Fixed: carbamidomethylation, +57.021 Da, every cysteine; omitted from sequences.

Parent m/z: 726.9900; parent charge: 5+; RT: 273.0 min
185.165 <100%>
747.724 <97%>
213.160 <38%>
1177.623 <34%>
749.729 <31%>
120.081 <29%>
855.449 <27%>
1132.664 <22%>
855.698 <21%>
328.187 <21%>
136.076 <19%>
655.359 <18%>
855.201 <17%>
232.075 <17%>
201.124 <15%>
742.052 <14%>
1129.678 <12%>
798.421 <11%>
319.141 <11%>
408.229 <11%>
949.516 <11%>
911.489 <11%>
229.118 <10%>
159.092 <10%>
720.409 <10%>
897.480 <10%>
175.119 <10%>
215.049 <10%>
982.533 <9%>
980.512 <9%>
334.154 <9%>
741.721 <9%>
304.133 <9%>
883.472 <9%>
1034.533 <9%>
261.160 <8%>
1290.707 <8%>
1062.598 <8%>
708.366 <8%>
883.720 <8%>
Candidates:
1) VLDILQHIQTLDPGQHGAVGYLVQ[Deamidated]HTLEHIER [0.55]
2) VLDILQHIQTLDPGQHGAVGYLVQHTLEHIER with an M+1 precursor [0.10]
3) VLDILQHIQTLDPGQ[Deamidated]HGAVGYLVQHTLEHIER [0.10]
4) VLDILQ[Deamidated]HIQTLDPGQHGAVGYLVQHTLEHIER [0.05]
Labelled peaks (first sequence):
mz,ion
136.076,Y immonium
175.119,y1+
185.165,a2+
213.160,b2+
328.187,b3+
798.421,y13++
883.472,y15++
897.480,y7+
980.512,y17++
1034.533,y8+

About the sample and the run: Sample origin: Homo sapiens. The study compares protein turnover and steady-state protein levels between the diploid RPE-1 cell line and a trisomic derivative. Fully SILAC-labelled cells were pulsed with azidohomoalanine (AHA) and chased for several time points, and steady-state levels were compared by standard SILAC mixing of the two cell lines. Experimental condition: material: cells. The digesting enzyme was trypsin. Frag. method: HCD.